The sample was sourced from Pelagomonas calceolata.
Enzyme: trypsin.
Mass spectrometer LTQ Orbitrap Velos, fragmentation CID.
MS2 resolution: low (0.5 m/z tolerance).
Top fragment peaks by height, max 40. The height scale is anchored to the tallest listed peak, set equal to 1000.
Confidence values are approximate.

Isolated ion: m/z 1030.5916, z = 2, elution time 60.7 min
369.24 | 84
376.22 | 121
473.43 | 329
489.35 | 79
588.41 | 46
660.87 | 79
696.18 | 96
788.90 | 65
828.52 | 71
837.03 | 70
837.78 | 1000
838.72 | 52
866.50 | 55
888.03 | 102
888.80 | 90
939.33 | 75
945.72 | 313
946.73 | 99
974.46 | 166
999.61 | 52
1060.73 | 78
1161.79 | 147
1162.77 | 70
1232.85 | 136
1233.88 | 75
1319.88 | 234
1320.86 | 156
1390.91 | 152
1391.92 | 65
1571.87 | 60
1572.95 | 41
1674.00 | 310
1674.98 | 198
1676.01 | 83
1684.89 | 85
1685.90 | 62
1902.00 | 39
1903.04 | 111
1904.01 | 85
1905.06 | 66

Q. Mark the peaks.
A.
y1 +K[+229.1629]: 376.22
y2 +L: 489.35
y3 +V: 588.41
y4 +K[+229.1629]: 945.72
y5 +D: 1060.73
y6 +T: 1161.79
y7 +A: 1232.85
y8 +S: 1319.88
y9 +A: 1390.91
y9^2: 696.18
y10^2 +W: 788.90
y11 +P: 1674.00
y11^2: 837.78
y12^2 +T: 888.03
y14^2 +AT: 974.46
b13: 1571.87
b14 +L: 1684.89
b4-18: 369.24
y4 13C: 946.73
y6 13C: 1162.77
y7 13C: 1233.88
y8 13C: 1320.86
y9 13C: 1391.92
b13 13C: 1572.95
y11 13C: 1674.98
b14 13C: 1685.90

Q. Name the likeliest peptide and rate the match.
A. [+42.0106]-AATTPWASATDK[+229.1629]VLK[+229.1629] (prob. 0.99)

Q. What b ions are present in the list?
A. b13 and b14.

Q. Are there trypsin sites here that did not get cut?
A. Yes; the enzyme missed 1, after K12.